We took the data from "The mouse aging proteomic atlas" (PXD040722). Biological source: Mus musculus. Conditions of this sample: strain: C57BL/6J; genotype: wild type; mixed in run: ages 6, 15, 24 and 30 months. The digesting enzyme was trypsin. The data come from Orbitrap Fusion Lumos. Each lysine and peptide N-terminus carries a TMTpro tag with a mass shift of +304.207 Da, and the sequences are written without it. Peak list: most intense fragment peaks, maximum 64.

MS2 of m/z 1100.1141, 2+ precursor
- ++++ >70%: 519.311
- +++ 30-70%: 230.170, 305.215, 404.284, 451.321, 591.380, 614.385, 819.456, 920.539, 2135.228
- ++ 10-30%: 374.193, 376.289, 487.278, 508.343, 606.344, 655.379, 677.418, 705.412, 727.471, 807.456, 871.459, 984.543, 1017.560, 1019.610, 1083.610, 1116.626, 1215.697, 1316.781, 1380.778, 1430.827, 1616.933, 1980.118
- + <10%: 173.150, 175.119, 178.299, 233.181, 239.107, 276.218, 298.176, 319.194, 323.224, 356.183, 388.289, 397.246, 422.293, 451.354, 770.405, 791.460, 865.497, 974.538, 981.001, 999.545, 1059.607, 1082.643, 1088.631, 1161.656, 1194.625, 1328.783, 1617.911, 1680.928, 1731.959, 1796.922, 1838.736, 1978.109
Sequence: VN(+0.98)SVNPTVVLTDM(+15.99)GK
Estimated probability: 99%
Intensity explained: 71%; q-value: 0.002; From protein: Carbonyl reductase [NADPH] 2 (Cbr2, P08074); Position in protein: 174-188; Species: Mus musculus; Observed mass: 2198.214 Da; Residues whose order the peaks leave open: P6-T7
Identified fragments: [(298.176, "int PTV"), (305.215, "cleaved tag"), (376.289, "a1"), (397.246, "int PTVV"), (404.284, "b1"), (451.321, "y1"), (508.343, "y2"), (519.311, "b2"), (591.380, "y3-CH4SO"), (606.344, "b3"), (655.379, "y3"), (677.418, "a4"), (705.412, "b4"), (770.405, "y4"), (791.460, "a5"), (807.456, "y5-CH4SO"), (819.456, "b5"), (871.459, "y5"), (920.539, "y6-CH4SO"), (984.543, "y6"), (999.545, "b7-H2O"), (1017.560, "b7"), (1019.610, "y7-CH4SO"), (1083.610, "y7"), (1088.631, "a8"), (1116.626, "b8"), (1215.697, "b9"), (1316.781, "y10-CH4SO"), (1328.783, "b10"), (1380.778, "y10"), (1430.827, "y11-CH4SO"), (1616.933, "y13-CH4SO"), (1680.928, "y13"), (1731.959, "y14-CH4SO")]